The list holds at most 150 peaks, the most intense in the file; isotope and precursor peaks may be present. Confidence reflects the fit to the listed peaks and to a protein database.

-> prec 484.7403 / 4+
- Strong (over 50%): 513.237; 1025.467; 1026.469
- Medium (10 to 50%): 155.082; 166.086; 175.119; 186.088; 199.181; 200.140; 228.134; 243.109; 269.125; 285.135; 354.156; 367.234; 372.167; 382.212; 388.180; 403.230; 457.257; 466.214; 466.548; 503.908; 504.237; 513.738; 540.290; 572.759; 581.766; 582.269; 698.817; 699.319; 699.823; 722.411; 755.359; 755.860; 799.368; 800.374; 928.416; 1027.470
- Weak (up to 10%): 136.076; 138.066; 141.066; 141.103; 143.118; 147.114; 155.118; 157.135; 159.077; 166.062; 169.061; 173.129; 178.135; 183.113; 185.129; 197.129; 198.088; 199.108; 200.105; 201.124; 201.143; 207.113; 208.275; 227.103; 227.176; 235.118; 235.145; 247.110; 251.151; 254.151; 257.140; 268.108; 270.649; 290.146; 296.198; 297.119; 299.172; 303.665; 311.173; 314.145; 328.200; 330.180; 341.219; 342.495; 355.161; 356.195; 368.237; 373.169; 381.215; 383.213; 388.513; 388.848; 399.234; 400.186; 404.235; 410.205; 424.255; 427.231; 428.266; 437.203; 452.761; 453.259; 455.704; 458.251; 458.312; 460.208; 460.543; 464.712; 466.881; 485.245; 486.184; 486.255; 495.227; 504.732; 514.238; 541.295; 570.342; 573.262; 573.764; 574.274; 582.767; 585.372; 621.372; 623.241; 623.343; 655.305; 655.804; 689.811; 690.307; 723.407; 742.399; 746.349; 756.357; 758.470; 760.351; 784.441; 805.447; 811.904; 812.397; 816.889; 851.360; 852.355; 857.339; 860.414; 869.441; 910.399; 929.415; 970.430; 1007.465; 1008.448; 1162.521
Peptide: AGANLISFHPEGSDHIDR - confident
Mods: none | Molecular formula: C83H126N26O28 | Precursor mass error: +4.4 ppm | Backbone bonds with an ion: 13 of 17 | Precursor neutral mass: 1934.932 Da | Order not shown by the fragments: A1-A3, G12-D14
Peak annotations:
* 173.129 = internal IS-CO
* 175.119 = y1
* 183.113 = internal IS-H2O
* 186.088 = internal AN
* 199.108 = internal PE-CO
* 199.181 = internal LI-CO
* 200.105 = b3
* 200.140 = internal NL-CO
* 201.124 = internal IS
* 201.143 = internal NL-CO isotope
* 227.103 = internal PE
* 227.176 = internal LI
* 228.134 = internal NL
* 235.118 = internal HP
* 243.109 = internal GAN
* 251.151 = internal HI
* 257.140 = internal FH-CO
* 270.649 = y4^2+
* 285.135 = internal FH
* 290.146 = y2
* 297.119 = b4-NH3
* 299.172 = internal ANL
* 314.145 = b4
* 341.219 = internal NLI
* 342.495 = y9^3+
* 354.156 = internal SFH-H2O
* 355.161 = internal SFH-H2O isotope
* 356.195 = internal GANL
* 372.167 = internal SFH
* 373.169 = internal SFH isotope
* 388.180 = y10^3+
* 388.513 = y10^3+ isotope
* 388.848 = y10^3+ 2nd isotope
* 399.234 = a5
* 400.186 = y7^2+
* 403.230 = y3
* 404.235 = y3 isotope
* 410.205 = b5-NH3
* 427.231 = b5
* 437.203 = y11^3+
* 455.704 = y8-H2O^2+
* 464.712 = y8^2+
* 466.214 = y12^3+
* 466.548 = y12^3+ isotope
* 466.881 = y12^3+ 2nd isotope
* 486.184 = internal PEGSD
* 503.908 = y13^3+
* 513.237 = y9^2+
* 513.738 = y9^2+ isotope
* 514.238 = y9^2+ 2nd isotope
* 540.290 = y4
* 541.295 = y4 isotope
* 572.759 = y10-H2O^2+
* 573.262 = y10-H2O^2+ isotope
* 573.764 = y10-H2O^2+ 2nd isotope
* 581.766 = y10^2+
* 582.269 = y10^2+ isotope
* 582.767 = y10^2+ 2nd isotope
* 623.241 = internal PEGSDH
* 746.349 = y13-H2O^2+
* 755.359 = y13^2+
* 755.860 = y13^2+ isotope
* 756.357 = y13^2+ 2nd isotope
* 799.368 = y7
* 800.374 = y7 isotope
* 811.904 = y14^2+
* 860.414 = y15-NH3^2+
* 910.399 = y8-H2O
* 928.416 = y8
* 929.415 = y8 isotope
* 1007.465 = y9-H2O
* 1008.448 = y9-NH3
* 1025.467 = y9
* 1026.469 = y9 isotope
* 1027.470 = y9 2nd isotope
* 1162.521 = y10

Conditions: The specimen is from Burkholderia sp. H5.7(2011). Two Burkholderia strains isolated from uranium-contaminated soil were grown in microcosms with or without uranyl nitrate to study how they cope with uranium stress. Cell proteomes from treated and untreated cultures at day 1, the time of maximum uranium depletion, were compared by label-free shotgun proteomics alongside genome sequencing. The sample: strain: SRS-46; genome: SAMN08567954; material: cells; treatment: uranyl nitrate; dose: 1000 µM uranium; time: 1 day; medium: 4 M medium with 0.04% yeast extract. The digesting enzyme was trypsin. Note that the instrument was Q Exactive.